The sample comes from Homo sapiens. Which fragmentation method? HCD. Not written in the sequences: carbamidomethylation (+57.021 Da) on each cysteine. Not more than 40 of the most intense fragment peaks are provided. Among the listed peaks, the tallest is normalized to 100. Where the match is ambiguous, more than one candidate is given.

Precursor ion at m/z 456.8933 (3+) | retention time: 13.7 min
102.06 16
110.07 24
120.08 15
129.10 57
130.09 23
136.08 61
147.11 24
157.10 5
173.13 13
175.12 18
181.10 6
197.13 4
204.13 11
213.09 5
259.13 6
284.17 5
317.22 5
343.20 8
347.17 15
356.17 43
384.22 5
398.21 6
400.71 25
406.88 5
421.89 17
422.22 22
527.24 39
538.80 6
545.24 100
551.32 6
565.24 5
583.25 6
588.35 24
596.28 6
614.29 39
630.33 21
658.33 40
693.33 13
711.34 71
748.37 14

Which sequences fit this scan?
RWN(deam)SLPSENHK [0.99]

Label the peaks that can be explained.
545.24 → b4
711.34 → y6
129.10 → y1-H2O
356.17 → y6++
658.33 → b5
527.24 → b4-H2O
614.29 → y5
147.11 → y1
110.07 → imm(H)
130.09 → y1-NH3
630.33 → a5
102.06 → imm(E)
347.17 → y6-H2O++
693.33 → y6-H2O
596.28 → y5-H2O
398.21 → y3
565.24 → int PSENH
284.17 → y2

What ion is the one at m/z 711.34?
The m/z 711.34 peak is y6, meaning the last 6 residues (PSENHK), charge 1+.